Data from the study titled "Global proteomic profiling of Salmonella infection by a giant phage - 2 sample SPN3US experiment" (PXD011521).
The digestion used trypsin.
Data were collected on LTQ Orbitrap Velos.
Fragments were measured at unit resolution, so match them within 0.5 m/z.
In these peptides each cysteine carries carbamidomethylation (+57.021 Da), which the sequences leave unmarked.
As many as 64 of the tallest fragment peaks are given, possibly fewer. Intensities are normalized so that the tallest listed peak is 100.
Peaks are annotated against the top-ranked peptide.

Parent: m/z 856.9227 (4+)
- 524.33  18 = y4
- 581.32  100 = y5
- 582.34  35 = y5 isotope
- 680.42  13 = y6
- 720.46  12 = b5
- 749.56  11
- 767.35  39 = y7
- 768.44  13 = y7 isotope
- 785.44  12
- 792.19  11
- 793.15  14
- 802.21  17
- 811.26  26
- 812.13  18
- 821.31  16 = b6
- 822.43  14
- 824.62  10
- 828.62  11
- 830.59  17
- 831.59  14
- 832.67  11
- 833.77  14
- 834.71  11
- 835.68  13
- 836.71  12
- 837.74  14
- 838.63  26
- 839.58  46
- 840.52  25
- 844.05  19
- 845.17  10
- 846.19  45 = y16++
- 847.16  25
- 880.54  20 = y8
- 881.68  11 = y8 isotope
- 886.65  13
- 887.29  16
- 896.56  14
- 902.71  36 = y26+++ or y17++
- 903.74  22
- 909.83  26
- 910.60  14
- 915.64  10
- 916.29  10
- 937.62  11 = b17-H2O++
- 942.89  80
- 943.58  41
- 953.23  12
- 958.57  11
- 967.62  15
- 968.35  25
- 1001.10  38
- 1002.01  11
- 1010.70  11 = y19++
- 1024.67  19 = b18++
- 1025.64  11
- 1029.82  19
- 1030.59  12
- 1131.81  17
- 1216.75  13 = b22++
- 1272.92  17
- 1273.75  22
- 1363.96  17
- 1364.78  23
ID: LEYQWTNNIGDANTIGTRPDN[Deamidated]GLLSVGVSYR (low) or LEYQWTNNIGDAN[Deamidated]TIGTRPDNGLLSVGVSYR (very low) or LEYQWTNNIGDANTIGTRPDNGLLSVGVSYR with an M+1 precursor (very low) or LEYQWTN[Deamidated]NIGDANTIGTRPDNGLLSVGVSYR (very low)
Neutral mass: 3423.662 Da